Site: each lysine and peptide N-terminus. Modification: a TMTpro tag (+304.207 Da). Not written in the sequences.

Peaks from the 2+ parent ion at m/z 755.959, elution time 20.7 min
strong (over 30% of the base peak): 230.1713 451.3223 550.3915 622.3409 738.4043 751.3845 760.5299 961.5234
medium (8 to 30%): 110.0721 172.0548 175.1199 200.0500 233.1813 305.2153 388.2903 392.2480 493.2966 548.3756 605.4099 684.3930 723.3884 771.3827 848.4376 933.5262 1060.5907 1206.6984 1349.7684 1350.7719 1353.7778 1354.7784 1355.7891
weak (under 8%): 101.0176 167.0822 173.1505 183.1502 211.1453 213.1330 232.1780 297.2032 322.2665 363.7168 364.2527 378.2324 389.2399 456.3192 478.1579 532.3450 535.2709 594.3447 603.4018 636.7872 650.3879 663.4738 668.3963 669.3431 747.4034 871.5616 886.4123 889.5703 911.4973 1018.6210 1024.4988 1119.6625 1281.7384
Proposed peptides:
- STEEPIVK - 0.99
Formula: C55[13C]14H117N11[15N]4O21
Theoretical neutral mass: 1509.8900 Da
Cleavages seen: 7 of 7
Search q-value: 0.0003
Labelled peaks:
- PI-CO internal, 183.1502
- PI internal, 211.1453
- intact tag, 305.2153
- a1, 364.2527
- b1, 392.2480
- y1, 451.3223
- b2, 493.2966
- y2, 550.3915
- a3, 594.3447
- b3, 622.3409
- y3, 663.4738
- a4, 723.3884
- b4, 751.3845
- y4, 760.5299
- b5, 848.4376
- y5-H2O, 871.5616
- y5, 889.5703
- a6, 933.5262
- b6, 961.5234
- y6, 1018.6210
- b7, 1060.5907
- y7, 1119.6625

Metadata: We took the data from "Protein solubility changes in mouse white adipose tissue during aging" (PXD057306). Organism(s): Mus musculus. Recorded for this sample: run type: fraction series; material: white adipose tissue; fraction: basic pH reverse phase fraction 19. Proteins were proteolysed with trypsin. Precursors were fragmented using HCD; instrument: Q Exactive HF.